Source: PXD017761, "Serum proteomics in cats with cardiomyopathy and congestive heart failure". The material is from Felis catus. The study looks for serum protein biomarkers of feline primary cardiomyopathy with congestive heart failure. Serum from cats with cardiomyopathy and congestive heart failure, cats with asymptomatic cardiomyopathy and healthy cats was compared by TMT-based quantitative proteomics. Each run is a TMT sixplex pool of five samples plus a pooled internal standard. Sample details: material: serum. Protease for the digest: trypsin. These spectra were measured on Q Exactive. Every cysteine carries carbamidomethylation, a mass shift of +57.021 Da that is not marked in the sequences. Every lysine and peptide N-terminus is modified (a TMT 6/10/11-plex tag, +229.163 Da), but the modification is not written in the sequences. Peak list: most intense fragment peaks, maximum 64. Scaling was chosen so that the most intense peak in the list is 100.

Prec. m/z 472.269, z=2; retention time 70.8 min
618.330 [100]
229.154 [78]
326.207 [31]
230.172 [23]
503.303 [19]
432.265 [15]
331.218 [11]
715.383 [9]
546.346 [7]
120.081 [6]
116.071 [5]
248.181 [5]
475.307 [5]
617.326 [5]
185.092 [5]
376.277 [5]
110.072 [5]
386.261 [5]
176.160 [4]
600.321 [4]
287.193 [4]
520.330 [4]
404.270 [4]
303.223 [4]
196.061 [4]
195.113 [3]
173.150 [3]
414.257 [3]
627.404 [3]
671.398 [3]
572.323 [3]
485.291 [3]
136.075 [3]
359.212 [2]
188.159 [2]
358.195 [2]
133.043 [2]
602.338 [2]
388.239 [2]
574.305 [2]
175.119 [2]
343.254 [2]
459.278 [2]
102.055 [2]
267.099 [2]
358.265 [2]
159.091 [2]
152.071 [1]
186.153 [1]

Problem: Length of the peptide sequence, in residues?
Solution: 7 residues long.

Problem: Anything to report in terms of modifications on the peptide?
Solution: No, nothing to report.

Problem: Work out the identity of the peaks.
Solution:
- 229.154: y2
- 326.207: y3
- 331.218: b1
- 432.265: b2
- 503.303: b3
- 618.330: b4
- 715.383: b5
- 414.257: b2-H2O
- 485.291: b3-H2O
- 600.321: b4-H2O
- 303.223: a1
- 404.270: a2
- 475.307: a3
- 195.113: int(PP)
- 230.172: whole tag

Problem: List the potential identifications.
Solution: TTADPPL
Confidence: 0.95
Next best: none

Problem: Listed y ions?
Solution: y2 and y3.

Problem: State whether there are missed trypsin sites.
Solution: It has none.

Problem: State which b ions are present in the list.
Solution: b1, b2, b3, b4 and b5.